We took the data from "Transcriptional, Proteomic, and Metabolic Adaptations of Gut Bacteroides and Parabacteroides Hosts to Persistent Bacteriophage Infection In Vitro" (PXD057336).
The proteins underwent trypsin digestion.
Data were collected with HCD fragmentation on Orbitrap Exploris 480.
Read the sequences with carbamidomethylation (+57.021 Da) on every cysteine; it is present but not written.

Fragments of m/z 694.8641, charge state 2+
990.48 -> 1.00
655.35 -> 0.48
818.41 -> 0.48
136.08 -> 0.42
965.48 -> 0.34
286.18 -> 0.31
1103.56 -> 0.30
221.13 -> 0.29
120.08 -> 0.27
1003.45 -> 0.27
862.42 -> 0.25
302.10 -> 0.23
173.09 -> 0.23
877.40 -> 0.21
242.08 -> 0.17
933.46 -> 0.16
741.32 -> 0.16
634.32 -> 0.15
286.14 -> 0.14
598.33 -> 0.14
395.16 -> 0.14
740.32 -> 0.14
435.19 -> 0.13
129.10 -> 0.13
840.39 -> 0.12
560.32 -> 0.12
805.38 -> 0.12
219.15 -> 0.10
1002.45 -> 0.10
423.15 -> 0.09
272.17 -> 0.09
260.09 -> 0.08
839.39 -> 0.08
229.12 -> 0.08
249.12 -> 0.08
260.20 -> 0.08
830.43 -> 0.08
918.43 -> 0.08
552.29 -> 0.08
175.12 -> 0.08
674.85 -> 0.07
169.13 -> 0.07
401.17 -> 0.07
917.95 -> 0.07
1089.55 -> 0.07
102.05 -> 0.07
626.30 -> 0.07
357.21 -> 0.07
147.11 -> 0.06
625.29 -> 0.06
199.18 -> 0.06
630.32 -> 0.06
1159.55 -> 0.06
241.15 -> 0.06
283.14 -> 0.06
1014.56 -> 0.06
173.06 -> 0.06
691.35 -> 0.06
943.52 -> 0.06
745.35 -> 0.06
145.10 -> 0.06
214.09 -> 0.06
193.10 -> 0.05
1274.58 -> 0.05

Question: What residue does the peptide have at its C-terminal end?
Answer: Arginine (R)

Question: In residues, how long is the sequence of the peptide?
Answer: It contains 15 residues.

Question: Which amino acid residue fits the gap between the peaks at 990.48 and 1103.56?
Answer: The spacing comes out at 113.08. That corresponds to leucine or isoleucine (L/I), residue mass 113.08.

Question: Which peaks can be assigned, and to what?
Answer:
175.12 → y1 +R
560.32 → y6
691.35 → y7 +M
862.42 → y9 +GN
933.46 → y10 +A
990.48 → y11 +G
1103.56 → y12 +I
552.29 → y12^2
173.09 → b2 +TA
286.18 → b3 +I
145.10 → a2

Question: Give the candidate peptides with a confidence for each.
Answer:
1) TAIIGAGNMGGSIAR [90%]
Probable co-eluting peptide: DGEVLDQPENFK, 2+, precursor 695.82. Ions: y1 147.11, b2 173.06, b3 302.10, b4 401.17, y5 634.32, y7 877.40, y9 1089.55